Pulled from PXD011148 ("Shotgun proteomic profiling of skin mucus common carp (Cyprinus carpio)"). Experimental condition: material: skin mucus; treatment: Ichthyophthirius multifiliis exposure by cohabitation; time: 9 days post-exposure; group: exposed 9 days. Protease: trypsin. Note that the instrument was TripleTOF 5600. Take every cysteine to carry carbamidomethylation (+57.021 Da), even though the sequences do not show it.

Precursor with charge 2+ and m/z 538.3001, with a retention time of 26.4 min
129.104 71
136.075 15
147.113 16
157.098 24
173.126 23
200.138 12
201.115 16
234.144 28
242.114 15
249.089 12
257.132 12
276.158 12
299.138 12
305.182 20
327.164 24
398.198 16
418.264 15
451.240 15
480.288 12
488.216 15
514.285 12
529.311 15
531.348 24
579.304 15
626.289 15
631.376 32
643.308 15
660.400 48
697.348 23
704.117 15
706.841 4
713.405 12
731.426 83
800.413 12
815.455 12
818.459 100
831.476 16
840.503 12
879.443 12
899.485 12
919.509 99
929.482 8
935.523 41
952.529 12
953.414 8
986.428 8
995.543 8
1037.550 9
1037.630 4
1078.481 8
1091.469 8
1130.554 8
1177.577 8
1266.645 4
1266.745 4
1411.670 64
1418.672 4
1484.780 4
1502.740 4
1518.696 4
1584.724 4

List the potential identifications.
GVTSAELLASK
Reliability: high

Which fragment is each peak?
mz,ion
129.104,a2
147.113,y1
157.098,b2
234.144,y2
305.182,y3
327.164,b4-H2O
398.198,b5-H2O
418.264,y4
531.348,y5
731.426,y7
818.459,y8
919.509,y9
929.482,b10